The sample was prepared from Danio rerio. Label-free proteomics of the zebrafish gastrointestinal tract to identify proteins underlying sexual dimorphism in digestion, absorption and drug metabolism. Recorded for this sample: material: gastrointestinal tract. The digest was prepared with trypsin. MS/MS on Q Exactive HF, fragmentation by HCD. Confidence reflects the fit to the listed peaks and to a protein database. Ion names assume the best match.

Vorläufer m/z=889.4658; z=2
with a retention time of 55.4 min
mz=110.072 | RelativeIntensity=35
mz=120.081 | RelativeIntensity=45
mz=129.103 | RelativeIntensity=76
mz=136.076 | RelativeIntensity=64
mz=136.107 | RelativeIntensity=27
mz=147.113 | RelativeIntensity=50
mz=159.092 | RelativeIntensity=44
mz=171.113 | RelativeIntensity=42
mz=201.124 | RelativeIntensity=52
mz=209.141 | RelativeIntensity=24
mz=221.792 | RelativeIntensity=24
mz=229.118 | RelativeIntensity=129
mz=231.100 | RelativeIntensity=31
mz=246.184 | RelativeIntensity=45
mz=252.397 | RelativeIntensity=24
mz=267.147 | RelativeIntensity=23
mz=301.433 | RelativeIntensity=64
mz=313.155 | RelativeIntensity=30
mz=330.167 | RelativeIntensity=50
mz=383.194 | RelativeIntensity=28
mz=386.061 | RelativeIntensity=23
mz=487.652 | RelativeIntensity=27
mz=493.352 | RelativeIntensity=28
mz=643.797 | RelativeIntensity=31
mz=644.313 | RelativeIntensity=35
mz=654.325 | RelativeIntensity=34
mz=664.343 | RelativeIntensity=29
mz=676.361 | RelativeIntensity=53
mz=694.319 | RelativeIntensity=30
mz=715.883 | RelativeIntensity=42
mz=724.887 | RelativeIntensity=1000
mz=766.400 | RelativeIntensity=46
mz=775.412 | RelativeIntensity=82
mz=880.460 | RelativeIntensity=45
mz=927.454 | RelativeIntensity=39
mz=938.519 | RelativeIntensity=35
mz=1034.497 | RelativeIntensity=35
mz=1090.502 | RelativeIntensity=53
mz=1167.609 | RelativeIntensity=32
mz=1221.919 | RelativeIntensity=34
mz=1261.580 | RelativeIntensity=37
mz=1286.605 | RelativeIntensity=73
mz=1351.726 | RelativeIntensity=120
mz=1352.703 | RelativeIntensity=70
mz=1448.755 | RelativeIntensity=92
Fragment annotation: 147.11 (y1 +K), 246.18 (y2 +V), 938.52 (y8), 1167.61 (y10 +TQ), 1351.73 (y12 +PS), 676.36 (y12++), 1448.76 (y13 +P), 724.89 (y13++), 775.41 (y14++ +T), 229.12 (b2 +VE), 330.17 (b3 +T), 927.45 (b9), 129.10 (y1-H2O), 715.88 (y13-H2O++), 766.40 (y14-H2O++), 201.12 (a2), 880.46 (precursor-H2O++), 231.10 (ET internal), 383.19 (TPPS internal), 136.08 (imm. Y)
Proposed sequence: VETPPSTQSTVEYLVK
Match confidence: secure, 99%
Calculated monoisotopic mass: 1776.9145 Da
Matched intensity: 70%
Bonds covered: 8 of 15
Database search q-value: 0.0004
Protein match: protein-tyrosine-phosphatase (LOC569071, A0A8M3ANF4)
Species: Danio rerio